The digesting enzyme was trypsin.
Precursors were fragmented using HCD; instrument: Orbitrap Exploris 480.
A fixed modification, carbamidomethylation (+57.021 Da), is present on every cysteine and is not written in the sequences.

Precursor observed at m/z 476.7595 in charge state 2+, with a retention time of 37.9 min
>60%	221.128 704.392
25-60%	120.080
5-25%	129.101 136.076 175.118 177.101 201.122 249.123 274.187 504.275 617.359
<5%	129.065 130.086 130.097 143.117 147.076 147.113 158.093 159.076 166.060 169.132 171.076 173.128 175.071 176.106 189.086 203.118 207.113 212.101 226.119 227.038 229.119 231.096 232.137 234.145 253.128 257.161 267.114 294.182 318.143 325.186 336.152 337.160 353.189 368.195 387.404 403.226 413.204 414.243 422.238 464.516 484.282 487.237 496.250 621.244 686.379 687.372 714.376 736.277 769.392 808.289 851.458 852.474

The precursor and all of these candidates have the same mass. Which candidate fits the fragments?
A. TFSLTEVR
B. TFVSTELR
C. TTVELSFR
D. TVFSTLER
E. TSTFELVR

TFSLTEVR, listed as A.

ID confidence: 99%
Assignments: 175.12 is y1, 274.19 is y2, 403.23 is y3, 504.28 is y4, 617.36 is y5, 704.39 is y6, 851.46 is y7, 249.12 is b2, 336.15 is b3, 158.09 is y1-NH3, 257.16 is y2-NH3, 686.38 is y6-H2O, 318.14 is b3-H2O, 221.13 is a2, 173.13 is SL-CO internal, 201.12 is SL internal, 229.12 is EV internal, 231.10 is TE internal, 120.08 is immonium F